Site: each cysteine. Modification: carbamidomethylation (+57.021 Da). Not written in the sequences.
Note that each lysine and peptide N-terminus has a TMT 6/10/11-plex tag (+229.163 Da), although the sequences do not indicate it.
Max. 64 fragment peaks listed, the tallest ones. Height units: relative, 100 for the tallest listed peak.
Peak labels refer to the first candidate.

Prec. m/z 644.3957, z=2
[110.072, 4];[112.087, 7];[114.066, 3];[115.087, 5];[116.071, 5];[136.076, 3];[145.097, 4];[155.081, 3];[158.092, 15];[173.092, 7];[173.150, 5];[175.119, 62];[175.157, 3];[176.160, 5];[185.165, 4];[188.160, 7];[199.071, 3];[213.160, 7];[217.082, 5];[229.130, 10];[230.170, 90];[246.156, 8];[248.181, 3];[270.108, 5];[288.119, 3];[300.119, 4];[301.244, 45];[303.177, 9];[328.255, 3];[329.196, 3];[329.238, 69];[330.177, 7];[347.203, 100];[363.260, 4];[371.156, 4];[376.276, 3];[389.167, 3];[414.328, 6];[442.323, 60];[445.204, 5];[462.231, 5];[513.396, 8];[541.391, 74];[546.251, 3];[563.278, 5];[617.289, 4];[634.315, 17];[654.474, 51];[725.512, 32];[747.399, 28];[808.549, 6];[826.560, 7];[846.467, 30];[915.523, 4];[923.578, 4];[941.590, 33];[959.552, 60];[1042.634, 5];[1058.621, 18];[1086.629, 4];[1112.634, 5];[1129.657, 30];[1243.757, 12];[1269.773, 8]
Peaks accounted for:
175.119 → y1 +R
246.156 → y2 +A
347.203 → y3 +T
462.231 → y4 +D
563.278 → y5 +T
634.315 → y6 +A
747.399 → y7 +I
846.467 → y8 +V
959.552 → y9 +L
329.238 → b1 +V
442.323 → b2 +L
541.391 → b3 +V
654.474 → b4 +I
725.512 → b5 +A
826.560 → b6 +T
941.590 → b7 +D
1042.634 → b8 +T
158.092 → y1-NH3
229.130 → y2-NH3
329.196 → y3-H2O
330.177 → y3-NH3
445.204 → y4-NH3
546.251 → y5-NH3
617.289 → y6-NH3
808.549 → b6-H2O
923.578 → b7-H2O
301.244 → a1
414.328 → a2
513.396 → a3
145.097 → int. AT-CO
155.081 → int. AT-H2O
173.092 → int. AT
185.165 → int. LV-CO
199.071 → int. TD-H2O
213.160 → int. LV
217.082 → int. TD
270.108 → int. ATD-H2O
288.119 → int. ATD
389.167 → int. ATDT
112.087 → immonium R-NH3
230.170 → whole tag
ID: VLVIATDTAR
Conf.: 0.99
Molecular formula: C54[13C]4H103N14[15N]O17; Theoretical neutral mass: 1286.7761 Da; Mass error: +0.6 ppm; Intensity explained: 86%; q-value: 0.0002; Precursor neutral mass: 1286.777 Da; Stretches of unproven order: none

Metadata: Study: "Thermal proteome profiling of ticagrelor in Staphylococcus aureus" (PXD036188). The sample originates from Staphylococcus aureus. Protein digestion was performed with trypsin. Spectra from Q Exactive.